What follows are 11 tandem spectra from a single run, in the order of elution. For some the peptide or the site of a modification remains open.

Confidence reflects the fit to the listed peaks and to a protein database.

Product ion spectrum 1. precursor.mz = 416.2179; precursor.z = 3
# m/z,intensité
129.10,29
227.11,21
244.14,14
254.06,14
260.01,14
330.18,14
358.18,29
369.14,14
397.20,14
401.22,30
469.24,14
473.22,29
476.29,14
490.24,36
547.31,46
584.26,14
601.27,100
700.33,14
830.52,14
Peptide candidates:
- SRNDQVATDLK | 90%
Chemical formula: C50H87N17O20 | Matched intensity: 53% | Cleavages seen: 4 of 10 | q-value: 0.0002 | Protein match: Argininosuccinate lyase (argH, Q8X730) | Order not fixed by the main ion series: S1-R2, D4-Q5, A7-K11
Marked peaks: 129.10: y1-H2O | 227.11: b2-NH3 | 244.14: b2 | 358.18: b3 | 547.31: y5 | 601.27: b5 | 700.33: b6

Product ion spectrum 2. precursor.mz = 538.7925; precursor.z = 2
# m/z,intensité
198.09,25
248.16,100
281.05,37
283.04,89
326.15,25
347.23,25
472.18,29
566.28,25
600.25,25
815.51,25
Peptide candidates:
- M(+15.99)NQNLLVTK | 90%
Chemical formula: C45H81N13O15S | Matched intensity: 55% | Cleavages seen: 3 of 8 | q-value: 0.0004 | Protein match: Ribonucleoside-diphosphate reductase 1 subunit alpha (nrdA, P00452) | Order not fixed by the main ion series: M1-N2, Q3-L6, T8-K9
Marked peaks: 198.09: b2-CH4SO | 248.16: y2 | 326.15: b3-CH4SO | 347.23: y3 | 600.25: b5-NH3 | 815.51: y7

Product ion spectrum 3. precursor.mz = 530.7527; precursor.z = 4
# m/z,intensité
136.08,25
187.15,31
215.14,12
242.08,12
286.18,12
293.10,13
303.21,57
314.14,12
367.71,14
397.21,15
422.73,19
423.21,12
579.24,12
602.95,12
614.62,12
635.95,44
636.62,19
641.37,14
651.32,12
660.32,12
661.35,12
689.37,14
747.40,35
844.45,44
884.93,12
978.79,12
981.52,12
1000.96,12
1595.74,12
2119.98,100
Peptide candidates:
- TLM(+15.99)YEFNHSHPSEVEKR | 90%
Chemical formula: C92H138N26O30S | Matched intensity: 69% | Cleavages seen: 7 of 16 | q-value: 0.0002 | Protein match: Galactoside O-acetyltransferase (lacA, P07464) | Order not fixed by the main ion series: T1-L2, M3-Y4, E5-F6, N7-S9, S12-E15, K16-R17
Marked peaks: 136.08: immonium Y | 187.15: a2 | 215.14: b2 | 286.18: y2-NH3 | 303.21: y2 | 422.73: y7++ | 635.95: y15+++ | 651.32: y11-H2O++ | 660.32: y11++ | 747.40: y6 | 844.45: y7 | 981.52: y8 | 1000.96: y16-H2O++ | 1595.74: y13 | 2119.98: prec

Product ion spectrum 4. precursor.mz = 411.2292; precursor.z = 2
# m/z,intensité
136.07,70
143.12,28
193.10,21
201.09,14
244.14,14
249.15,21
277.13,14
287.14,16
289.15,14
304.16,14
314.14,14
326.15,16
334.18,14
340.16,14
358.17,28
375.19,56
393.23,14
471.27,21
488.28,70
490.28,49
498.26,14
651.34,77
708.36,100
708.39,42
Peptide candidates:
- LGYIAER | 99%
Chemical formula: C37H60N10O11 | Matched intensity: 61% | Cleavages seen: 4 of 6 | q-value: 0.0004 | Protein match: Ubiquinone biosynthesis O-methyltransferase (ubiG, P17993) | Order not fixed by the main ion series: A5-R7
Marked peaks: 136.07: immonium Y | 143.12: a2 | 201.09: internal-AE | 287.14: y2-NH3 | 358.17: y3-NH3 | 375.19: y3 | 488.28: y4 | 651.34: y5 | 708.36: y6

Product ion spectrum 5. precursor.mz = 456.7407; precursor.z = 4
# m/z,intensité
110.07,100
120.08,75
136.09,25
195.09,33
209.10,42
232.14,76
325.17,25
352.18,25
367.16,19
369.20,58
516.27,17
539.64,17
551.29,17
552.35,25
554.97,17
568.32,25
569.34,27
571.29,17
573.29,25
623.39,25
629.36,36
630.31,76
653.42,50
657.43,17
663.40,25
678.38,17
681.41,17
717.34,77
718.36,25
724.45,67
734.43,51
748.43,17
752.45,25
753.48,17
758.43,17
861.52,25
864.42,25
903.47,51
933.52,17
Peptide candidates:
- AHTGRPGVIAFSGGFHGR | 90%
Chemical formula: C81H122N28O21 | Matched intensity: 47% | Cleavages seen: 8 of 17 | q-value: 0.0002 | Protein match: 4-aminobutyrate aminotransferase PuuE (puuE, P50457) | Order not fixed by the main ion series: A1-H2, T3-A10, G17-R18
Marked peaks: 110.07: immonium H | 120.08: immonium F | 195.09: internal-HG | 209.10: b2 | 232.14: y2 | 352.18: y3-NH3 | 369.20: y3 | 516.27: y4 | 573.29: y5 | 630.31: y6 | 717.34: y7 | 864.42: y8

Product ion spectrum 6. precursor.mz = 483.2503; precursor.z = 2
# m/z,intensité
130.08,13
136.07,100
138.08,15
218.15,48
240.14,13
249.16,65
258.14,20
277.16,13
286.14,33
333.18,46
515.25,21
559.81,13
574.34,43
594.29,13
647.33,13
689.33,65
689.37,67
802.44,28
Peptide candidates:
- YLDGLADAK | 95%
Chemical formula: C43H68N10O15 | Matched intensity: 63% | Cleavages seen: 4 of 8 | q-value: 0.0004 | Protein match: Thioredoxin reductase (trxB, P0A9P5) | Order not fixed by the main ion series: D3-A6, A8-K9
Marked peaks: 136.07: immonium Y | 218.15: y2 | 249.16: a2 | 277.16: b2 | 286.14: internal-LDG | 333.18: y3 | 689.33: y7 | 802.44: y8

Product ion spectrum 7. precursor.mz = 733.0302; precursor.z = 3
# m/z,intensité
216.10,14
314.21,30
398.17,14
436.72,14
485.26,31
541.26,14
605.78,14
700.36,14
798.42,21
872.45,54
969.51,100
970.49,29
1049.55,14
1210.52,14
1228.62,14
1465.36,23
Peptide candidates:
- EAQLDIQSQSQPPTEEQLR | 60%
Marked peaks: 216.10: internal-QS | 436.72: y7++ | 485.26: y8++ | 872.45: y7 | 969.51: y8

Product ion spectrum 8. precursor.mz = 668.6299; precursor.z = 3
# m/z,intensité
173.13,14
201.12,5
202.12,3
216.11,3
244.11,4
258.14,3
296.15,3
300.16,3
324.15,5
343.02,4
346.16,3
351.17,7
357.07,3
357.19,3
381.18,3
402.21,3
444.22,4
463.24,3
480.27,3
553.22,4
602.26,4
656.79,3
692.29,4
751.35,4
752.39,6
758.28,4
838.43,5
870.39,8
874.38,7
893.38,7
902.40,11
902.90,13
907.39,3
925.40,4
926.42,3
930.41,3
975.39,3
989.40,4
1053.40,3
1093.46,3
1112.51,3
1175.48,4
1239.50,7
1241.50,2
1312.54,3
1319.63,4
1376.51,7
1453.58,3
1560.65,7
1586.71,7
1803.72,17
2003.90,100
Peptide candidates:
- TVGWIAHWSEM(+15.99)HSDGM(+15.99)K | 90%
Chemical formula: C87H126N24O27S2 | Matched intensity: 30% | Cleavages seen: 7 of 16 | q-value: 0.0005 | Protein match: Citrate synthase (gltA, P0ABH7) | Order not fixed by the main ion series: T1-V2, I5-A6, H7-W8, S9-H12, S13-D14, G15-K17
Marked peaks: 173.13: a2 | 201.12: b2 | 258.14: b3 | 351.17: y3 | 357.19: internal-GWI | 444.22: b4 | 553.22: y5 | 893.38: y15-H2O++ | 902.40: y15++ | 902.90: y15++ iso1 | 1053.40: y9 | 1376.51: y11 | 1560.65: y13 | 1803.72: y15

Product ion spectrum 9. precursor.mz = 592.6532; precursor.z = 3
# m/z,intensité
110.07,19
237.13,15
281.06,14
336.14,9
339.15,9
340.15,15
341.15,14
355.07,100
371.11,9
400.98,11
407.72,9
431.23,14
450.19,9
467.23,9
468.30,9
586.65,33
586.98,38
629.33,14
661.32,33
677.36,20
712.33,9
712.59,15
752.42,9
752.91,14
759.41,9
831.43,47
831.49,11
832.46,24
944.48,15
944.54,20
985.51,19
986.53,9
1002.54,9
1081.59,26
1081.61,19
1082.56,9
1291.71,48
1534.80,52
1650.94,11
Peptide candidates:
- QIDQPLHLGITEAGGAR | 90%
Chemical formula: C76H126N24O25 | Matched intensity: 50% | Cleavages seen: 7 of 16 | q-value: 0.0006 | Protein match: 4-hydroxy-3-methylbut-2-en-1-yl diphosphate synthase (flavodoxin) (ispG, P62622) | Order not fixed by the main ion series: Q1-I2, D3-Q4, P5-L6, H7-L8, T11-E12, A13-R17
Marked peaks: 110.07: immonium H | 340.15: b3-NH3 | 407.72: b7-H2O++ | 431.23: y5 | 467.23: b4-H2O | 586.65: prec-H2O+++ | 586.98: prec-NH3+++ | 661.32: y7 | 677.36: b6-H2O | 831.43: y9 | 985.51: b9-NH3 | 1002.54: b9 | 1081.59: y11 | 1291.71: y13 | 1534.80: y15

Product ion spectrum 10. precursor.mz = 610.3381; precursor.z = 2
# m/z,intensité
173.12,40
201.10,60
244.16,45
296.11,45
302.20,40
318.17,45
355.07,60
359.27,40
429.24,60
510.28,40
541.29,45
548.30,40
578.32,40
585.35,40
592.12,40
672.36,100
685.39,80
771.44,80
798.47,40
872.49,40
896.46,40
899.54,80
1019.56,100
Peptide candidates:
- SLFTVSVGGQPK | 90%
Chemical formula: C55H90N14O17 | Matched intensity: 36% | Cleavages seen: 5 of 11 | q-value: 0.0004 | Protein match: Acetylornithine/succinyldiaminopimelate aminotransferase (argD, Q8X4S6) | Order not fixed by the main ion series: S1-L2, S6-Q10, P11-K12
Marked peaks: 244.16: y2 | 510.28: y10++ | 548.30: b5 | 672.36: y7 | 771.44: y8 | 872.49: y9 | 1019.56: y10

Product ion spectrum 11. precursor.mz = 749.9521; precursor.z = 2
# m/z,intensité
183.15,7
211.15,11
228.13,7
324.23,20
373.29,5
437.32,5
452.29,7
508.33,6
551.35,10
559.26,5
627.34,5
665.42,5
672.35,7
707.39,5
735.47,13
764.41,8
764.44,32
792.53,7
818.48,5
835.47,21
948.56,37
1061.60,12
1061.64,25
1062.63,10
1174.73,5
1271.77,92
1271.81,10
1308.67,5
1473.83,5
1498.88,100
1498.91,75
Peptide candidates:
- GAVPIILAGNGYLLK | 90%
Chemical formula: C71H119N17O18 | Matched intensity: 43% | Cleavages seen: 6 of 14 | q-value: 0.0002 | Protein match: Succinate semialdehyde dehydrogenase [NAD(P)+] Sad (sad, P76149) | Order not fixed by the main ion series: G1-V3, G9-K15
Marked peaks: 228.13: b3 | 551.35: b6 | 735.47: b8 | 764.44: y7 | 835.47: y8 | 948.56: y9 | 1061.64: y10 | 1174.73: y11 | 1271.77: y12

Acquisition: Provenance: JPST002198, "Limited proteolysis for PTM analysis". The enzyme used for digestion was trypsin. Run on TripleTOF 5600.